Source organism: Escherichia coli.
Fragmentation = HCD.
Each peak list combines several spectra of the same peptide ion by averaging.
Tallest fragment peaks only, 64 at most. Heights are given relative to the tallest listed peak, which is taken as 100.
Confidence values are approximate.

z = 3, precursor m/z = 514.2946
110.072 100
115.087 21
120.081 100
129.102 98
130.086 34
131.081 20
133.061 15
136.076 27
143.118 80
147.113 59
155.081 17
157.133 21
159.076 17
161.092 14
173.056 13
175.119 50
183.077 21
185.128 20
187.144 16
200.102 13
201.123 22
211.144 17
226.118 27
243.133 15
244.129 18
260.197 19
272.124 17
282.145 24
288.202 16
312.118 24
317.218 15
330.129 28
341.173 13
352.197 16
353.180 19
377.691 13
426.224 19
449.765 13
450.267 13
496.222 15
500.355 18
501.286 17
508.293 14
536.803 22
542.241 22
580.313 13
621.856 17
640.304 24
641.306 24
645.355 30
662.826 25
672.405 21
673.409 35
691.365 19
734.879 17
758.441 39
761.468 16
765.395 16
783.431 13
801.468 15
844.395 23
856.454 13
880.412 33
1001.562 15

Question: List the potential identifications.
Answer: QAVAVAN[Deamidated]KIVNDGIK
Chance of being right: 0.99

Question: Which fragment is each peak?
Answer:
* 147.113 = y1+
* 260.197 = y2+
* 317.218 = y3+
* 645.355 = y6+
* 758.441 = y7+
* 1001.562 = y9+
* 501.286 = y9++
* 536.803 = y10++
* 621.856 = y12++
* 200.102 = b2+
* 783.431 = b8+
* 129.102 = y1-H2O+
* 130.086 = y1-NH3+
* 183.077 = b2-NH3+
* 282.145 = b3-NH3+
* 352.197 = b4-H2O+
* 353.180 = b4-NH3+
* 508.293 = precursor-H2O+++

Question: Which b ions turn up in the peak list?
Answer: b2 and b8.

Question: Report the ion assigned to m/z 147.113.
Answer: m/z 147.113 is assigned as y1+, that is, the last residue (K), charge 1+.